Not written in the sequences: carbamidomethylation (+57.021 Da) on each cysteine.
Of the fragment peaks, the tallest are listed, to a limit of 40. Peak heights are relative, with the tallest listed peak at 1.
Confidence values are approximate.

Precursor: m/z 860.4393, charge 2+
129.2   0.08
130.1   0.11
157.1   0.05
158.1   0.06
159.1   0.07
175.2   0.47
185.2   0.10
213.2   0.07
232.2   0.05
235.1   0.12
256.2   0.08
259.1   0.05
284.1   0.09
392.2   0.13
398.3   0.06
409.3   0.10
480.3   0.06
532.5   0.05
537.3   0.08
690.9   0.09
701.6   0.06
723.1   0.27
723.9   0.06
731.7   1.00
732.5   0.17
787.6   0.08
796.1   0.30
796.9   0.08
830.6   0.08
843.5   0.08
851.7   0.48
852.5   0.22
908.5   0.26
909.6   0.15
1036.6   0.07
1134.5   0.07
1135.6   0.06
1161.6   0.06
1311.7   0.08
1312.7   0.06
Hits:
  EEPWNRPLFAAPHR - 99%
PTMs: none
Molecular formula: C79H114N24O20
Calculated mass: 1718.8641 Da
Bonds covered: 6 of 13
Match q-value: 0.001
Organism: Mycolicibacterium smegmatis
Neutral mass: 1718.864 Da
Residues the ladder does not order: P3-R6, P7-A10, P12-H13
Peaks accounted for: 175.2: y1, 409.3: y3, 480.3: y4, 908.5: y8, 731.7: y12^2, 796.1: y13^2, 259.1: b2, 1311.7: b11, 157.1: y1-H2O, 158.1: y1-NH3, 392.2: y3-NH3, 1161.6: y10-NH3, 851.7: prec-H2O^2, 159.1: imm W, 1312.7: b11 iso1

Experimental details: The specimen is from Mycolicibacterium smegmatis. The sample: material: whole cells; medium: Middlebrook 7H9; time: mid-exponential phase (OD600 0.8); genotype: nagA deletion mutant. Proteolysis was carried out with trypsin. Spectra from Orbitrap Fusion. Fragment masses are of low resolution, good to about 0.5 m/z.